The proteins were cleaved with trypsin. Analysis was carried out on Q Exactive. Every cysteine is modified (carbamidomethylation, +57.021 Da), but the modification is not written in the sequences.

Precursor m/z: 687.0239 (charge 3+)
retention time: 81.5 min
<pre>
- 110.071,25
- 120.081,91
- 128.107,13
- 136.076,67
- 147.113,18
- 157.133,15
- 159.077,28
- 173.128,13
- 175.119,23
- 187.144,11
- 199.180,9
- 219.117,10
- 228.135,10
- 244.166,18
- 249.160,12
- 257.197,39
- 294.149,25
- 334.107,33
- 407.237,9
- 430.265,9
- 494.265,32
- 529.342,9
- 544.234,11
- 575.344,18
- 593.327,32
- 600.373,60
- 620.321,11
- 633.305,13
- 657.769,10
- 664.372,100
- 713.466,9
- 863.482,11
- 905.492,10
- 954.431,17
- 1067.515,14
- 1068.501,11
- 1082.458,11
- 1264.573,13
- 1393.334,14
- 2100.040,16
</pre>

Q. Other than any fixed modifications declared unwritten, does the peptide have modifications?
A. Yes, this peptide carries oxidation on M3 and oxidation on M18.

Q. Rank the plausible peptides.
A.
1. DAM[Oxidation]VEVHGVLNTIAVSLM[Oxidation]K, confident, 99%

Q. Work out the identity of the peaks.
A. 664.372 y6 | 600.373 y6-64 | 334.107 b3 | 494.265 y4 | 593.327 y5 | 159.077 a2 | 110.071 immonium H | 294.149 y2 | 147.113 y1 | 954.431 b9 | 1067.515 b10 | 633.305 b12-17(2+) | 863.482 y16(2+) | 407.237 y3 | 430.265 y4-64

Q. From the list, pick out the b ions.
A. b3, b9 and b10.

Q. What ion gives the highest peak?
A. The peak at m/z 664.372 is the ion y6, which here means the last 6 residues (AVSLMK), charge 1+.